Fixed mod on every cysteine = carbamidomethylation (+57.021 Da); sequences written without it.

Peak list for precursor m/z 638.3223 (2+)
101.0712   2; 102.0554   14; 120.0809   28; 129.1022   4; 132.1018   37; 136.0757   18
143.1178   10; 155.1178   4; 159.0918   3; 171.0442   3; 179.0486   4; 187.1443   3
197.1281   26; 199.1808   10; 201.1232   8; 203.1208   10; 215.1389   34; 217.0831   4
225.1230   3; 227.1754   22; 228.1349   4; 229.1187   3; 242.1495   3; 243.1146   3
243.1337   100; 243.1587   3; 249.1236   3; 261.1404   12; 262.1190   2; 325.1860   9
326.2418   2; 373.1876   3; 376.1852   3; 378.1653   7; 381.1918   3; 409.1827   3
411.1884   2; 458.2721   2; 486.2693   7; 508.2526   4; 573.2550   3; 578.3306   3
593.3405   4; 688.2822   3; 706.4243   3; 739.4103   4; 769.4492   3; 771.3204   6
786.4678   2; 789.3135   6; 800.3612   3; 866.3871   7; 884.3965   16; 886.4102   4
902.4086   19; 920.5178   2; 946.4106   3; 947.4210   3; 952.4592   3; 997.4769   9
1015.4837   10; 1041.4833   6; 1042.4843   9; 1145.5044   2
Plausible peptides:
  GLGTDEDTLIEI (prob. 0.99)
Mods: none
Calculated monoisotopic mass: 1274.6242 Da
Cleavages seen: 7 of 11
Termini: one end was not made by the enzyme
Peak assignments: y1 (132.1018), y2 (261.1404), b3 (228.1349), b6 (573.2550), b7 (688.2822), b8 (789.3135), b9 (902.4086), b10 (1015.4837), y2-H2O (243.1337), b8-H2O (771.3204), b9-H2O (884.3965), b10-H2O (997.4769), a2 (143.1178), internal TL-CO (187.1443), internal TL-H2O (197.1281), internal LI-CO (199.1808), internal TL (215.1389), internal TD (217.0831), internal LI (227.1754), immonium E (102.0554)

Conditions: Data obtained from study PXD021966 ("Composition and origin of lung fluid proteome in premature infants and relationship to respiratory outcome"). Sample: Homo sapiens. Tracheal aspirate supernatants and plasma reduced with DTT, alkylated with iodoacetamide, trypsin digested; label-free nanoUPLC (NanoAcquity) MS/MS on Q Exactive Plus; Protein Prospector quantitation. Conditions of this sample: material: tracheal aspirate; clinical group: intubated premature infant with lung injury. Digestion was done with trypsin. The method of fragmentation was HCD.